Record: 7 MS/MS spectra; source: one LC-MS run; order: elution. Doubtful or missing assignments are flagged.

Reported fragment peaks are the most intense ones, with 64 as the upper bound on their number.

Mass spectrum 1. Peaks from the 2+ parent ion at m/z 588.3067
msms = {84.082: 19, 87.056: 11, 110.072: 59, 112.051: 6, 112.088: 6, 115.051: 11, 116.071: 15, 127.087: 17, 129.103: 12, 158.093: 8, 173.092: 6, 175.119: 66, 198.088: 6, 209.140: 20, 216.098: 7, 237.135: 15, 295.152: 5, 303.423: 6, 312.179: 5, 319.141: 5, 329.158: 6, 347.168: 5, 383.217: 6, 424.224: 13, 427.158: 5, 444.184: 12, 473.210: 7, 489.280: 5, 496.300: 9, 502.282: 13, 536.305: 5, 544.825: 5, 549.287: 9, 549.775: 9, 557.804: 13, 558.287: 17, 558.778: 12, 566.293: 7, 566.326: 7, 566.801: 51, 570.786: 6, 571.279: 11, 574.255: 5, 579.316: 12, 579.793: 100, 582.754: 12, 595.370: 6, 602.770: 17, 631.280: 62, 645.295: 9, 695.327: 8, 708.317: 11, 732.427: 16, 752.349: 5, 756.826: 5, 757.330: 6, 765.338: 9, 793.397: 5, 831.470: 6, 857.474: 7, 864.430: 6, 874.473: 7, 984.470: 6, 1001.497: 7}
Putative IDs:
- [+43.0058]-ERDHVLAHR | 60%
Fragment annotation: y1 at 175.12, y2 at 312.18, y3 at 383.22, y4 at 496.30, y5 at 595.37, y6 at 732.43, y8²⁺ at 502.28, b2 at 329.16, b3 at 444.18, b6 at 793.40, b7 at 864.43, b8 at 1001.50, y1-NH3 at 158.09, y2-NH3 at 295.15, b3-NH3 at 427.16, b8-NH3 at 984.47, precursor-NH3²⁺ at 579.79, internal-HV-CO at 209.14, internal-HV at 237.14, immonium H at 110.07, immonium R-NH3 at 112.09

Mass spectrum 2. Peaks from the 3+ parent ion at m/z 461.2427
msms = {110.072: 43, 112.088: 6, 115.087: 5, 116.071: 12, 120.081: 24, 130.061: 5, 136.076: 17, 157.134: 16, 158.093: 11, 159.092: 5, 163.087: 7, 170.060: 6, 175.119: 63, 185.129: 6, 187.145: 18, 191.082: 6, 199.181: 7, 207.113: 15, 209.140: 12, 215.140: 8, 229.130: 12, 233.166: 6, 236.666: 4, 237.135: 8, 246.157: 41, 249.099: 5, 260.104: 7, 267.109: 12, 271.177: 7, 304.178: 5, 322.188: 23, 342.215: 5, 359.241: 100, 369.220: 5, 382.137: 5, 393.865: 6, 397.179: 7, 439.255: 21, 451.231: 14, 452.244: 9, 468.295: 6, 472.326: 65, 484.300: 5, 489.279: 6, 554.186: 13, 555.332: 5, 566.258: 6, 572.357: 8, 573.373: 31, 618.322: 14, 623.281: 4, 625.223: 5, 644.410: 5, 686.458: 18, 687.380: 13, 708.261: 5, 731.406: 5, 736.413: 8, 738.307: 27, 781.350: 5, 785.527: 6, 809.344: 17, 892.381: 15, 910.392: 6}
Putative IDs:
- AIHEN[+0.9840]GDATLLAR | 99%
Molecular formula: C58H96N18O21
Calculated monoisotopic mass: 1380.6997 Da
Mass error: +4.7 ppm
Bonds covered: 11 of 12
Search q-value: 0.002
Taxon: Candidatus Nitrospira
Residues whose order the peaks leave open: A1-I2
Fragment annotation: y1 at 175.12, y2 at 246.16, y3 at 359.24, y4 at 472.33, y4²⁺ at 236.67, y5 at 573.37, y6 at 644.41, b2 at 185.13, b3 at 322.19, b4 at 451.23, b5 at 566.26, b6 at 623.28, b7 at 738.31, b8 at 809.34, b9 at 910.39, y1-NH3 at 158.09, y2-NH3 at 229.13, y3-NH3 at 342.22, b3-H2O at 304.18, b9-H2O at 892.38, a2 at 157.13, a8 at 781.35, internal-TL-CO at 187.15, internal-TL at 215.14, internal-HE-H2O at 249.10, internal-HE at 267.11, internal-HEN[+0.9840] at 382.14, immonium H at 110.07, immonium R-NH3 at 112.09

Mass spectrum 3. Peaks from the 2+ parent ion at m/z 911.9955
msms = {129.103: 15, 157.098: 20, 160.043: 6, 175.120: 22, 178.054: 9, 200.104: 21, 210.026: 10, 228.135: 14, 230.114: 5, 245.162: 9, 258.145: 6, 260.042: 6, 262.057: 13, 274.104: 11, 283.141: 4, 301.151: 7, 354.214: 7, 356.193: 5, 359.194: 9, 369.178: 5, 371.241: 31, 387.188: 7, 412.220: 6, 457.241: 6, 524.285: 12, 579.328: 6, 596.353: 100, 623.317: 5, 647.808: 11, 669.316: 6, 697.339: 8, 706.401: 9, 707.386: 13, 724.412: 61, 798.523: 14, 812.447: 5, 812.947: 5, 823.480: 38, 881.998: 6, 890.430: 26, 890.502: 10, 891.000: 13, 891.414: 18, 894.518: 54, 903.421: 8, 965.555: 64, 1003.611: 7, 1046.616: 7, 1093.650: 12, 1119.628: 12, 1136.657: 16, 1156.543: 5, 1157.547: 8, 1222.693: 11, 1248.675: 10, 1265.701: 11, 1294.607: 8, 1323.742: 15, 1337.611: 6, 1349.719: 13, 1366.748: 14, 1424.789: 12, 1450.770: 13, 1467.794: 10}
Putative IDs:
- GVAQTTEK[+43.0058]AAVQPQPVR | 90%
Molecular formula: C77H131N25O26
Calculated monoisotopic mass: 1821.9697 Da
Mass error: +3.7 ppm
Bonds covered: 13 of 16
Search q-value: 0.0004
Taxon: Candidatus Nitrospira
Residues whose order the peaks leave open: G1-V2, P13-Q14, P15-V16
Fragment annotation: y1 at 175.12, y3 at 371.24, y5 at 596.35, y6 at 724.41, y7 at 823.48, y8 at 894.52, y9 at 965.56, y10 at 1136.66, y11 at 1265.70, y12 at 1366.75, y13 at 1467.79, b2 at 157.10, b3 at 228.14, b4 at 356.19, b5 at 457.24, y3-NH3 at 354.21, y5-NH3 at 579.33, y6-NH3 at 707.39, y10-NH3 at 1119.63, y11-NH3 at 1248.68, y12-NH3 at 1349.72, y13-NH3 at 1450.77, b7-H2O at 669.32, a2 at 129.10, internal-AQ at 200.10, internal-QT at 230.11, internal-EK[+43.0058]-H2O at 283.14, internal-EK[+43.0058] at 301.15

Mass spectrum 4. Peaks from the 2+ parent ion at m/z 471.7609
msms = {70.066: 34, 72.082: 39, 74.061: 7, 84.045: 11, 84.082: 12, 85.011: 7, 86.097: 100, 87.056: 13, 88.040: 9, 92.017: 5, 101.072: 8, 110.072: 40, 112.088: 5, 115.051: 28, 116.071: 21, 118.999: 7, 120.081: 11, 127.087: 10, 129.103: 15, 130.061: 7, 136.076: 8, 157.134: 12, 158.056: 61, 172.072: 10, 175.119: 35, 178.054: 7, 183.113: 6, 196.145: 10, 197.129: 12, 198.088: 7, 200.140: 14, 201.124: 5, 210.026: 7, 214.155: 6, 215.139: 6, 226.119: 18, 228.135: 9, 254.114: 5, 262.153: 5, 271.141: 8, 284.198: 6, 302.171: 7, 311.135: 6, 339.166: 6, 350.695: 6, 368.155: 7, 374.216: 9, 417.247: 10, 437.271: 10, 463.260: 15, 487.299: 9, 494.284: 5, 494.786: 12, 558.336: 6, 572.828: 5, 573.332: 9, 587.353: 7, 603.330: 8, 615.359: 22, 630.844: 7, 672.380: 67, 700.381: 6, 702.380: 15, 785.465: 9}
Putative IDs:
- [+43.0058]-NIGGALAQR | 80%
Fragment annotation: y1 at 175.12, y3 at 374.22, y4 at 487.30, y5 at 558.34, y6 at 615.36, y7 at 672.38, y8 at 785.47, b1 at 158.06, b2 at 271.14, b2-NH3 at 254.11, b3-NH3 at 311.14, b4-NH3 at 368.16, a1 at 130.06, internal-IGG at 228.14, immonium Q-NH3 at 84.05, immonium L/I at 86.10, immonium N at 87.06, immonium Q at 101.07, immonium R-NH3 at 112.09

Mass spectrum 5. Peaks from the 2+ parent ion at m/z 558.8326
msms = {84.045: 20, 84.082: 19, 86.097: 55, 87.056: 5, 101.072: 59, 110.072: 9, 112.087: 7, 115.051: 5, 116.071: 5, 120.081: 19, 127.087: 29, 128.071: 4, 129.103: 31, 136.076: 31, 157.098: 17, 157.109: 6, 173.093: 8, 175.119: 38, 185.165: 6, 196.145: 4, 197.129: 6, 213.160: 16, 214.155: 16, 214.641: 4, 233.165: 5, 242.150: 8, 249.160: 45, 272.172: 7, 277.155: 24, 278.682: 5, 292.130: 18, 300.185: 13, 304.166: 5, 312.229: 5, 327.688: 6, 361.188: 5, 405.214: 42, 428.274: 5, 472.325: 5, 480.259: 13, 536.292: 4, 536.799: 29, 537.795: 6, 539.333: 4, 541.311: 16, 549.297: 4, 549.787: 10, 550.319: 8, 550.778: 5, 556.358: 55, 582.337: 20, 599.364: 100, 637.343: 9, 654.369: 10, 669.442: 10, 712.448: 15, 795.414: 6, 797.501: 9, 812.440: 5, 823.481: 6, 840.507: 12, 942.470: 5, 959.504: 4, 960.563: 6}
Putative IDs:
- LYQIPGVK[+43.0058]R | 85%
Molecular formula: C51H85N15O13
Calculated monoisotopic mass: 1115.6451 Da
Mass error: +4.9 ppm
Bonds covered: 4 of 8
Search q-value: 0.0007
Taxon: Candidatus Nitrospira
Residues whose order the peaks leave open: L1-Y2, P5-K8
Fragment annotation: y1 at 175.12, y5 at 599.36, y5²⁺ at 300.19, y6 at 712.45, y7 at 840.51, b2 at 277.16, b3 at 405.21, y1-H2O at 157.11, y5-NH3 at 582.34, y7-NH3 at 823.48, a2 at 249.16, precursor-NH3²⁺ at 550.32, internal-GV-CO at 129.10, internal-GV at 157.10, internal-QI-CO at 214.16, internal-QI at 242.15, internal-YQ at 292.13, immonium Q-NH3 at 84.05, immonium L/I at 86.10, immonium Q at 101.07, immonium R-NH3 at 112.09, immonium Y at 136.08

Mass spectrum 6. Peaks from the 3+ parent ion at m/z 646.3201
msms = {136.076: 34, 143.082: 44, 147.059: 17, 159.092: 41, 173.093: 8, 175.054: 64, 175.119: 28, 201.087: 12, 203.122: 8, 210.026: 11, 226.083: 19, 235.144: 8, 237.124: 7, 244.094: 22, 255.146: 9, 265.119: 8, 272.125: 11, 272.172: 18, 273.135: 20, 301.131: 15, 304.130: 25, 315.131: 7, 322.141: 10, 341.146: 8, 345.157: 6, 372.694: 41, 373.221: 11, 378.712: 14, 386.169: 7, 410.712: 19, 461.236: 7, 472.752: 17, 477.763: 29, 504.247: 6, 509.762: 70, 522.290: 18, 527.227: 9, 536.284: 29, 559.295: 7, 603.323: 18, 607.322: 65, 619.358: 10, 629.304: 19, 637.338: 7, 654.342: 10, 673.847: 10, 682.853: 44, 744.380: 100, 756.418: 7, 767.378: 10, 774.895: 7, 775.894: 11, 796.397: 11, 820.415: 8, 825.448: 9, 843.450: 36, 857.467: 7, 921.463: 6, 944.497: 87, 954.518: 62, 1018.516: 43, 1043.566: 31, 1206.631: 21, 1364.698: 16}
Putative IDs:
- AAENWGTYVTVHAYTPR isolated at M+1 | 99%
Molecular formula: C88H126N24O26
Calculated monoisotopic mass: 1934.9275 Da
Bonds covered: 15 of 16
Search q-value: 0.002
Taxon: Candidatus Nitrospira
Residues whose order the peaks leave open: none
Fragment annotation: y1 at 175.12, y2 at 272.17, y3 at 373.22, y4 at 536.28, y5 at 607.32, y6 at 744.38, y6²⁺ at 372.69, y7 at 843.45, y8 at 944.50, y8²⁺ at 472.75, y9 at 1043.57, y9²⁺ at 522.29, y10 at 1206.63, y11²⁺ at 654.34, y12 at 1364.70, y12²⁺ at 682.85, y13²⁺ at 775.89, b2 at 143.08, b3 at 272.13, b4 at 386.17, y2-NH3 at 255.15, y12-H2O²⁺ at 673.85, y13-NH3²⁺ at 767.38, internal-AE-CO at 173.09, internal-AE at 201.09, internal-EN-H2O at 226.08, internal-TY-CO at 237.12, internal-EN at 244.09, internal-TY at 265.12, internal-NW-CO at 273.14, internal-NW at 301.13, internal-GTY-H2O at 304.13, internal-AEN at 315.13, internal-GTY at 322.14, internal-WGT at 345.16, immonium Y at 136.08, immonium W at 159.09

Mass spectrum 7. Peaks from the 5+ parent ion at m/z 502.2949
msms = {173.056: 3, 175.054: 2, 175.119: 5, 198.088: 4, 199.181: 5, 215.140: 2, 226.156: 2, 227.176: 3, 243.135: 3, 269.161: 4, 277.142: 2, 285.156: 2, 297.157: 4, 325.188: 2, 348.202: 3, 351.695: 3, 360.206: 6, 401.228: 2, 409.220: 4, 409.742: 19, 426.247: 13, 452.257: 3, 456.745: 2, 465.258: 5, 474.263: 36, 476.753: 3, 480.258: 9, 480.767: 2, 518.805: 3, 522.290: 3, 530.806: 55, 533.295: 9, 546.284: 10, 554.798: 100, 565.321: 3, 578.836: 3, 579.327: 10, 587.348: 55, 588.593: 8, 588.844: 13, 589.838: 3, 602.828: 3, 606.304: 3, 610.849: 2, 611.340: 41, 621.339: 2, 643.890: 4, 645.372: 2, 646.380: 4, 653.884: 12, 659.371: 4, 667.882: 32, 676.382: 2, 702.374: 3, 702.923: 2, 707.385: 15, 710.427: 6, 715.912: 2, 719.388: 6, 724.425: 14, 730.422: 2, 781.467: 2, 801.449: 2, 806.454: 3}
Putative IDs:
- [+43.0058]-IAADRLRPGDIILLEVHRPGPR | 35%
Fragment annotation: y1 at 175.12, y4 at 426.25, y6²⁺ at 360.21, y7²⁺ at 409.74, y8²⁺ at 474.26, y9²⁺ at 530.81, y10²⁺ at 587.35, y11²⁺ at 643.89, b10²⁺ at 554.80, b11²⁺ at 611.34, b12²⁺ at 667.88, b13²⁺ at 724.43, y4-NH3 at 409.22, y5-NH3 at 565.32, y6-NH3 at 702.37, y6-NH3²⁺ at 351.70, y7-NH3 at 801.45, y7-NH3²⁺ at 401.23, y8-H2O²⁺ at 465.26, y9-NH3²⁺ at 522.29, y10-NH3²⁺ at 578.84, b5-NH3²⁺ at 277.14, b10-NH3²⁺ at 546.28, b11-NH3²⁺ at 602.83, b12-NH3²⁺ at 659.37, b13-NH3²⁺ at 715.91, internal-GD at 173.06, internal-II-CO at 199.18, internal-LE-CO at 215.14, internal-II at 227.18, internal-LE at 243.14

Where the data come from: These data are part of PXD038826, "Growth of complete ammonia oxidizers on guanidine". Sample: Candidatus Nitrospira inopinata. Proteomics of the comammox bacterium Nitrospira inopinata grown on guanidine or ammonium as sole substrate. The design compares protein expression between the two substrate treatments, with replicate cultures. The peptides come from proteins digested with trypsin. Data were collected with HCD fragmentation on Q Exactive HF.